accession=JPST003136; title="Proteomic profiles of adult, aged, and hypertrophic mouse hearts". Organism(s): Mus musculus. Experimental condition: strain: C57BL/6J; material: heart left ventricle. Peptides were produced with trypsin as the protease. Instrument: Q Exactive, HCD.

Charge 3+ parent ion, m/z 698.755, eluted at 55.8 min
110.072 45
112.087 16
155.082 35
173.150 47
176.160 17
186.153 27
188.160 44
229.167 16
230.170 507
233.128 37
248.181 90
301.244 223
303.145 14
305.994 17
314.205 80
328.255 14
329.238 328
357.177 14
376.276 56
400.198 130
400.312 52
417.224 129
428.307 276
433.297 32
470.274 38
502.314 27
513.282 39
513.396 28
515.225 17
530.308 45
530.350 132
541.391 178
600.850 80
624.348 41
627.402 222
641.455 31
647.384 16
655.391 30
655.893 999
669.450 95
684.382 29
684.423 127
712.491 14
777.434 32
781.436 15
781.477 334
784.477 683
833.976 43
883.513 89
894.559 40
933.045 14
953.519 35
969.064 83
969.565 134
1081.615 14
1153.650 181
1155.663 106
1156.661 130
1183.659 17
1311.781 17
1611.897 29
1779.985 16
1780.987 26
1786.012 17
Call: [+229.1629]-VVIQDPYRLPGPPGK[+229.1629], 99%
Modifications: a TMT 6/10/11-plex tag on the N-terminus and a TMT 6/10/11-plex tag on K15 | Calculated monoisotopic mass: 2093.2403 Da | Share of listed intensity explained: 77% | Bonds covered: 12 of 14 | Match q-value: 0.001 | Stretches of unproven order: P6-R8
Annotation:
110.072 45 ?
112.087 16 imm R-NH3
155.082 35 int. PG
173.150 47 ?
176.160 17 ?
186.153 27 ?
188.160 44 ?
229.167 16 ?
230.170 507 tag ion
233.128 37 ?
248.181 90 ?
301.244 223 a(1)
303.145 14 ?
305.994 17 ?
314.205 80 y(4)++
328.255 14 ?
329.238 328 b(1)
357.177 14 int. IQD
376.276 56 y(1)
400.198 130 ?
400.312 52 a(2)
417.224 129 int. PYR
428.307 276 b(2)
433.297 32 y(2)
470.274 38 ?
502.314 27 ?
513.282 39 ?
513.396 28 a(3)
515.225 17 ?
530.308 45 int. PYRL
530.350 132 y(3)
541.391 178 b(3)
600.850 80 b(8)++
624.348 41 ?
627.402 222 y(4)
641.455 31 a(4)
647.384 16 y(10)-NH3++
655.391 30 ?
655.893 999 y(10)++
669.450 95 b(4)
684.382 29 int. PYRLPG
684.423 127 y(5)
712.491 14 ?
777.434 32 y(12)++
781.436 15 ?
781.477 334 y(6)
784.477 683 b(5)
833.976 43 y(13)++
883.513 89 y(14)++
894.559 40 y(7)
933.045 14 ?
953.519 35 ?
969.064 83 ?
969.565 134 ?
1081.615 14 ?
1153.650 181 ?
1155.663 106 ?
1156.661 130 ?
1183.659 17 b(8)-NH3
1311.781 17 ?
1611.897 29 ?
1779.985 16 ?
1780.987 26 ?
1786.012 17 ?